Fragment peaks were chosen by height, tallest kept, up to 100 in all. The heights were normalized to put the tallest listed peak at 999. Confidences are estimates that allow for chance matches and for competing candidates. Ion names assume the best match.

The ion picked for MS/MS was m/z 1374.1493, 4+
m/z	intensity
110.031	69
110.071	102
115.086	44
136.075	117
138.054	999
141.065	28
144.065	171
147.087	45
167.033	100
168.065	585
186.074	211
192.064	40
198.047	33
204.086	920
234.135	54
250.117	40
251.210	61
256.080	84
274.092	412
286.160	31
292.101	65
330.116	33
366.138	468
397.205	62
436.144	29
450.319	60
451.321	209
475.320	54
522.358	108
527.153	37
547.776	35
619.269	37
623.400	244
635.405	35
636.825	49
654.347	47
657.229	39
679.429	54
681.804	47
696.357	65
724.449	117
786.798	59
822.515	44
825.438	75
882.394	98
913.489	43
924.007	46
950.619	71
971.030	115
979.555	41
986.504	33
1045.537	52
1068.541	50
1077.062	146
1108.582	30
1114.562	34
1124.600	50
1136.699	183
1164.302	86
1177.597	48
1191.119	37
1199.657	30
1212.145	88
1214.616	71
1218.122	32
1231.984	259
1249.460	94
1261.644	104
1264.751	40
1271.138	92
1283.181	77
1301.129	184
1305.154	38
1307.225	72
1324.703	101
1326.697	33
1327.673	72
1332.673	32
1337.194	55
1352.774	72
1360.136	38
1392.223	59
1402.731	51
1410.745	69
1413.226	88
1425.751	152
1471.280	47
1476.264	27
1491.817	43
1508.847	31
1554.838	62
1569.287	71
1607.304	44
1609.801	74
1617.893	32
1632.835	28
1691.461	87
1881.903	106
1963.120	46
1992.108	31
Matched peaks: y(1) +K[+304.2071] 451.321, y(2) +A 522.358, y(3) +T 623.400, y(4) +T 724.449, y(6) +LL 950.619, y(7) +W 1136.699, y(8) +Q 1264.751, y(15) 1963.120, b(9)-H2O++ 654.347, b(13)-H2O++ 825.438, b(21)-NH3++ 1324.703, b(23)-NH3++ 1410.745, HexNAc fragment oxonium 138.054, HexNAc fragment oxonium 144.065, HexNAc-2H2O oxonium 168.065, HexNAc-H2O oxonium 186.074, HexNAc oxonium 204.086, NeuAc-H2O oxonium 274.092, NeuAc oxonium 292.101, HexHexNAc oxonium 366.138, HexHexNAcNeuAc oxonium 657.229, Y1+++ 1164.302, Y2+++ 1231.984, H immonium 110.071
Peptide candidates:
#1 [+304.2071]-MVSHHN[+2204.7724]LTTGATLINEQWLLTTAK[+304.2071] picked at isotope +1 (90%)
Calculated monoisotopic mass: 5491.5718 Da
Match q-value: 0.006
Residues the ladder does not order: M1-T9, G10-E16

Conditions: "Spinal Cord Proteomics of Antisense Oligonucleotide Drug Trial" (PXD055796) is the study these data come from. Species: Homo sapiens. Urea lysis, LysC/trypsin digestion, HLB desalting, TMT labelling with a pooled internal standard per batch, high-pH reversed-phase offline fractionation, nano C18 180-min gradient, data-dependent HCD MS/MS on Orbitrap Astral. The sample: run type: fraction series; material: spinal cord tissue; extract: high-pH reversed-phase peptide fraction; fraction: 05. Proteolysis was carried out with trypsin. Mass spectrometer: Orbitrap Astral. Fragmentation method: HCD.